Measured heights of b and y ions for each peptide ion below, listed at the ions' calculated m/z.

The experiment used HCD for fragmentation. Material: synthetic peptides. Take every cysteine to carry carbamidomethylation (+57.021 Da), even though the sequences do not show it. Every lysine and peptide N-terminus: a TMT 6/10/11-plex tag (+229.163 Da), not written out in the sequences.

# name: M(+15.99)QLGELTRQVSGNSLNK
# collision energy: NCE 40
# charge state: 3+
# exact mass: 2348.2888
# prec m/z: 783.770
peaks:
m/z=376.276; rel=100; label=y1
m/z=377.206; rel=17; label=b1
m/z=490.319; rel=89; label=y2
m/z=505.264; rel=11; label=b2
m/z=603.403; rel=37; label=y3
m/z=618.348; rel=11; label=b3
m/z=666.383; rel=17; label=y10 2+
m/z=675.370; rel=6; label=b4
m/z=690.435; rel=40; label=y4
m/z=701.390; rel=3; label=b10 2+
m/z=716.907; rel=11; label=y11 2+
m/z=773.449; rel=37; label=y12 2+
m/z=804.412; rel=26; label=b5
m/z=837.970; rel=9; label=y13 2+
m/z=861.499; rel=46; label=y6
m/z=866.481; rel=37; label=y14 2+
m/z=917.496; rel=11; label=b6
m/z=923.023; rel=29; label=y15 2+
m/z=948.531; rel=89; label=y7
m/z=987.052; rel=40; label=y16 2+
m/z=1018.544; rel=6; label=b7
m/z=1047.600; rel=37; label=y8
m/z=1175.658; rel=29; label=y9
m/z=1973.098; rel=11; label=y16
m/z=1974.028; rel=14; label=b16
$$$$

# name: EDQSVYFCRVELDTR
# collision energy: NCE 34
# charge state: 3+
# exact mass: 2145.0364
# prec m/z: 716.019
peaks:
m/z=175.119; rel=7; label=y1
m/z=276.167; rel=100; label=y2
m/z=359.213; rel=4; label=b1
m/z=474.240; rel=11; label=b2
m/z=504.278; rel=2; label=y4
m/z=602.298; rel=4; label=b3
m/z=633.320; rel=2; label=y5
m/z=689.330; rel=6; label=b4
m/z=707.835; rel=4; label=b9 2+
m/z=732.389; rel=2; label=y6
m/z=757.369; rel=1; label=b10 2+
m/z=788.399; rel=7; label=b5
m/z=821.890; rel=4; label=b11 2+
m/z=836.909; rel=5; label=y13 2+
m/z=878.432; rel=2; label=b12 2+
m/z=894.423; rel=1; label=y14 2+
m/z=935.946; rel=55; label=b13 2+
m/z=951.462; rel=4; label=b6
m/z=1098.531; rel=2; label=b7
$$$$

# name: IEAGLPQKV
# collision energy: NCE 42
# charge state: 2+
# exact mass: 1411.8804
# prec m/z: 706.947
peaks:
m/z=343.254; rel=33; label=b1
m/z=350.731; rel=1; label=y4 2+
m/z=471.303; rel=4; label=y7 2+
m/z=472.297; rel=47; label=b2
m/z=475.344; rel=25; label=y2
m/z=543.334; rel=31; label=b3
m/z=600.355; rel=77; label=b4
m/z=603.403; rel=8; label=y3
m/z=648.408; rel=6; label=b8 2+
m/z=700.456; rel=100; label=y4
m/z=713.440; rel=45; label=b5
m/z=810.492; rel=2; label=b6
m/z=813.540; rel=6; label=y5
m/z=870.561; rel=9; label=y6
m/z=938.551; rel=5; label=b7
m/z=941.598; rel=8; label=y7
m/z=1070.641; rel=7; label=y8
$$$$

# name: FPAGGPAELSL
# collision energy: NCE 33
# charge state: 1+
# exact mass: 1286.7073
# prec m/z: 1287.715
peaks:
m/z=219.134; rel=1; label=y2
m/z=377.239; rel=100; label=b1
m/z=461.261; rel=1; label=y4
m/z=474.291; rel=13; label=b2
m/z=545.328; rel=40; label=b3
m/z=602.350; rel=32; label=b4
m/z=629.350; rel=10; label=y6
m/z=659.371; rel=44; label=b5
m/z=686.372; rel=3; label=y7
m/z=743.393; rel=3; label=y8
m/z=756.424; rel=4; label=b6
m/z=814.430; rel=1; label=y9
m/z=827.461; rel=18; label=b7
m/z=911.483; rel=56; label=y10
m/z=956.504; rel=64; label=b8
m/z=1069.588; rel=29; label=b9
m/z=1156.620; rel=15; label=b10
$$$$

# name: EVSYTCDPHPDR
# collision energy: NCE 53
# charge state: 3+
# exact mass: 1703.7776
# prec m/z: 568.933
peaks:
m/z=175.119; rel=100; label=y1
m/z=262.632; rel=9; label=y4 2+
m/z=290.146; rel=7; label=y2
m/z=359.213; rel=82; label=b1
m/z=387.199; rel=76; label=y3
m/z=458.281; rel=43; label=b2
m/z=524.258; rel=9; label=y4
m/z=545.313; rel=55; label=b3
m/z=621.310; rel=18; label=y5
m/z=708.377; rel=7; label=b4
$$$$

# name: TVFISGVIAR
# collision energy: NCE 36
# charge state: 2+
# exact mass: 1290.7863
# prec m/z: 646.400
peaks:
m/z=175.119; rel=100; label=y1
m/z=246.156; rel=12; label=y2
m/z=331.218; rel=75; label=b1
m/z=358.227; rel=1; label=y7 2+
m/z=359.240; rel=9; label=y3
m/z=430.286; rel=54; label=b2
m/z=458.309; rel=3; label=y4
m/z=515.330; rel=14; label=y5
m/z=577.355; rel=80; label=b3
m/z=602.362; rel=39; label=y6
m/z=690.439; rel=42; label=b4
m/z=715.446; rel=36; label=y7
m/z=777.471; rel=20; label=b5
m/z=834.492; rel=100; label=b6
m/z=862.515; rel=71; label=y8
m/z=933.561; rel=86; label=b7
m/z=961.583; rel=63; label=y9
m/z=1046.645; rel=23; label=b8
m/z=1117.682; rel=21; label=b9
$$$$

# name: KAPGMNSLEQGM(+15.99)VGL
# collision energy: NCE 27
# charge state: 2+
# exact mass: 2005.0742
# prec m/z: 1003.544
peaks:
m/z=189.123; rel=1; label=y2
m/z=288.192; rel=7; label=y3
m/z=435.227; rel=5; label=y4
m/z=492.249; rel=4; label=y5
m/z=572.831; rel=5; label=b7 2+
m/z=587.428; rel=18; label=b1
m/z=620.307; rel=8; label=y6
m/z=629.373; rel=8; label=b8 2+
m/z=658.465; rel=28; label=b2
m/z=693.894; rel=26; label=b9 2+
m/z=749.350; rel=3; label=y7
m/z=757.924; rel=42; label=b10 2+
m/z=786.434; rel=51; label=b11 2+
m/z=812.539; rel=1; label=b4
m/z=859.952; rel=100; label=b12 2+
m/z=909.486; rel=79; label=b13 2+
m/z=937.997; rel=29; label=b14 2+
m/z=943.580; rel=5; label=b5
m/z=1057.623; rel=5; label=b6
m/z=1144.655; rel=4; label=b7
m/z=1257.739; rel=9; label=b8
m/z=1348.624; rel=4; label=y13
m/z=1386.781; rel=11; label=b9
m/z=1419.661; rel=1; label=y14
m/z=1514.840; rel=4; label=b10
m/z=1571.862; rel=2; label=b11
$$$$

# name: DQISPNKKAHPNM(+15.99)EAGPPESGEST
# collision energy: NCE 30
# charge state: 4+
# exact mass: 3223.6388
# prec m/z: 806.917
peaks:
m/z=120.066; rel=11; label=y1
m/z=207.098; rel=34; label=y2
m/z=345.197; rel=12; label=b1
m/z=480.194; rel=5; label=y5
m/z=603.031; rel=24; label=b10 3+
m/z=673.397; rel=6; label=b12 3+
m/z=706.289; rel=3; label=y7
m/z=722.408; rel=3; label=b13 3+
m/z=765.423; rel=16; label=b14 3+
m/z=789.102; rel=27; label=b15 3+
m/z=808.109; rel=100; label=b16 3+
m/z=835.514; rel=5; label=b9 2+
m/z=840.460; rel=22; label=b17 3+
m/z=904.043; rel=18; label=b10 2+
m/z=915.825; rel=62; label=b19 3+
m/z=944.835; rel=18; label=b20 3+
m/z=963.843; rel=23; label=b21 3+
m/z=1006.857; rel=42; label=b22 3+
m/z=1009.591; rel=5; label=b12 2+
m/z=1035.867; rel=3; label=b23 3+
m/z=1183.149; rel=4; label=b15 2+
m/z=1211.659; rel=4; label=b16 2+
$$$$

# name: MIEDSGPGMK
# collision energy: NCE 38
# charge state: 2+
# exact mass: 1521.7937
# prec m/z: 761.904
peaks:
m/z=361.211; rel=73; label=b1
m/z=376.276; rel=100; label=y1
m/z=474.295; rel=25; label=b2
m/z=507.316; rel=8; label=y2
m/z=564.338; rel=5; label=y3
m/z=603.337; rel=22; label=b3
m/z=661.390; rel=33; label=y4
m/z=718.364; rel=57; label=b4
m/z=805.444; rel=51; label=y6
m/z=862.418; rel=15; label=b6
m/z=920.471; rel=15; label=y7
m/z=959.471; rel=2; label=b7
m/z=1016.492; rel=9; label=b8
m/z=1049.513; rel=13; label=y8
m/z=1147.532; rel=13; label=b9
m/z=1162.598; rel=7; label=y9
$$$$

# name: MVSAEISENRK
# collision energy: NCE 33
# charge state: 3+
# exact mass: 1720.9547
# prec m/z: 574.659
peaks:
m/z=323.714; rel=71; label=y3 2+
m/z=361.211; rel=29; label=b1
m/z=376.276; rel=29; label=y1
m/z=460.279; rel=14; label=b2
m/z=488.293; rel=71; label=y6 2+
m/z=618.348; rel=29; label=b4
m/z=631.849; rel=14; label=y9 2+
m/z=681.383; rel=29; label=y10 2+
m/z=747.391; rel=100; label=b5
$$$$

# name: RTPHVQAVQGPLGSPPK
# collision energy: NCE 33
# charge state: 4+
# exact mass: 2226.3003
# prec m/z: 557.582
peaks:
m/z=237.168; rel=7; label=y2 2+
m/z=285.694; rel=63; label=y3 2+
m/z=329.210; rel=2; label=y4 2+
m/z=376.276; rel=17; label=y1
m/z=416.245; rel=5; label=b9 3+
m/z=435.253; rel=24; label=b10 3+
m/z=467.604; rel=7; label=b11 3+
m/z=473.328; rel=58; label=y2
m/z=474.782; rel=5; label=b6 2+
m/z=510.301; rel=14; label=b7 2+
m/z=559.835; rel=24; label=b8 2+
m/z=570.381; rel=37; label=y3
m/z=623.865; rel=27; label=b9 2+
m/z=652.375; rel=100; label=b10 2+
m/z=657.413; rel=5; label=y4
m/z=700.902; rel=3; label=b11 2+
m/z=714.435; rel=10; label=y5
m/z=757.444; rel=19; label=b12 2+
m/z=785.954; rel=17; label=b13 2+
m/z=827.519; rel=2; label=y6
m/z=829.470; rel=15; label=b14 2+
$$$$

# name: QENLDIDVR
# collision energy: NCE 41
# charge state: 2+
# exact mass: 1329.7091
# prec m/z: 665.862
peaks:
m/z=175.119; rel=34; label=y1
m/z=274.187; rel=100; label=y2
m/z=358.229; rel=13; label=b1
m/z=389.214; rel=2; label=y3
m/z=487.271; rel=10; label=b2
m/z=502.298; rel=6; label=y4
m/z=601.314; rel=14; label=b3
m/z=714.398; rel=3; label=b4
m/z=829.425; rel=17; label=b5
m/z=844.452; rel=1; label=y7
m/z=942.509; rel=1; label=b6
m/z=1057.536; rel=5; label=b7
$$$$

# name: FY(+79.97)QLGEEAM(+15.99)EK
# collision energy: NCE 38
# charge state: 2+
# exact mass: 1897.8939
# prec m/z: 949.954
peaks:
m/z=376.276; rel=100; label=y1
m/z=377.239; rel=79; label=b1
m/z=505.318; rel=42; label=y2
m/z=620.268; rel=45; label=b2
m/z=652.354; rel=6; label=y3
m/z=723.391; rel=8; label=y4
m/z=748.327; rel=62; label=b3
m/z=852.433; rel=5; label=y5
m/z=861.411; rel=38; label=b4
m/z=981.476; rel=2; label=y6
m/z=1038.497; rel=7; label=y7
m/z=1047.475; rel=31; label=b6
m/z=1151.582; rel=3; label=y8
m/z=1176.518; rel=25; label=b7
m/z=1247.555; rel=17; label=b8
$$$$

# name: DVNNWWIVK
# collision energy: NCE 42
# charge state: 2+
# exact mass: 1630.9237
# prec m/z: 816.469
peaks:
m/z=345.197; rel=100; label=b1
m/z=376.276; rel=63; label=y1
m/z=444.266; rel=28; label=b2
m/z=475.344; rel=50; label=y2
m/z=558.308; rel=40; label=b3
m/z=588.428; rel=32; label=y3
m/z=672.351; rel=81; label=b4
m/z=774.508; rel=20; label=y4
m/z=858.431; rel=48; label=b5
m/z=960.587; rel=6; label=y5
m/z=1044.510; rel=18; label=b6
m/z=1074.630; rel=2; label=y6
m/z=1157.594; rel=7; label=b7
m/z=1188.673; rel=2; label=y7
m/z=1256.662; rel=2; label=b8
$$$$